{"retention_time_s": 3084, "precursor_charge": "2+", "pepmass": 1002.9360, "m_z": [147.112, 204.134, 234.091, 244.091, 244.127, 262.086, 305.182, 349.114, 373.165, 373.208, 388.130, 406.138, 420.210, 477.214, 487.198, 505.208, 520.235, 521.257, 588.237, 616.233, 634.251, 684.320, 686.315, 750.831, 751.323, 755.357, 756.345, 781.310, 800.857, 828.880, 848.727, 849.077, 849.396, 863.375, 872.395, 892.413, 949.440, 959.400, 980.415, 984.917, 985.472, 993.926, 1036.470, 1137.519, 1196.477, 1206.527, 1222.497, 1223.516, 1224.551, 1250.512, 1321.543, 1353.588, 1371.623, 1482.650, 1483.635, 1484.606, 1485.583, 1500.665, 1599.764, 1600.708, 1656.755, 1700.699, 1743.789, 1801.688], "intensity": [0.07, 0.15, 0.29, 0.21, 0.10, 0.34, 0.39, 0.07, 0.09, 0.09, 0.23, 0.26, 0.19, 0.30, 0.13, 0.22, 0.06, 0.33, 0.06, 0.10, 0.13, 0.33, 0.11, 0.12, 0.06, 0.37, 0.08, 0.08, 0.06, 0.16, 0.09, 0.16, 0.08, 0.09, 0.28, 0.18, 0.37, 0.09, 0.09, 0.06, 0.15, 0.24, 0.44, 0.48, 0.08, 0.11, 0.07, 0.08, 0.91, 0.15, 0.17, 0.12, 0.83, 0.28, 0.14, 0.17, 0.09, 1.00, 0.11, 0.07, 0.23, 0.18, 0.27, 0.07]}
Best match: SC[+71.0371]SGVEFSTSGHAYTDTGK, probability 0.75
Measured neutral mass: 2003.857 Da
Peak annotations:
m/z 147.112: y1
m/z 204.134: y2
m/z 234.091: a2
m/z 262.086: b2
m/z 305.182: y3
m/z 349.114: b3
m/z 388.130: b4-H2O
m/z 406.138: b4
m/z 420.210: y4
m/z 477.214: a5
m/z 487.198: b5-H2O
m/z 505.208: b5
m/z 521.257: y5
m/z 616.233: b6-H2O
m/z 634.251: b6
m/z 684.320: y6
m/z 686.315: y13²⁺
m/z 750.831: y14²⁺
m/z 755.357: y7
m/z 781.310: b7
m/z 828.880: y16²⁺
m/z 872.395: y17²⁺
m/z 892.413: y8
m/z 949.440: y9
m/z 993.926: prec-H2O²⁺
m/z 1036.470: y10
m/z 1137.519: y11
m/z 1206.527: y12-H2O
m/z 1224.551: y12
m/z 1250.512: b12
m/z 1321.543: b13
m/z 1371.623: y13
m/z 1482.650: y14-H2O
m/z 1483.635: y14-NH3
m/z 1484.606: b14
m/z 1500.665: y14
m/z 1656.755: y16
m/z 1700.699: b16
m/z 1743.789: y17

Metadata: In terms of species, the sample is from Homo sapiens. The digest was prepared with trypsin. The spectra come from Q Exactive HF, and fragmentation was by HCD.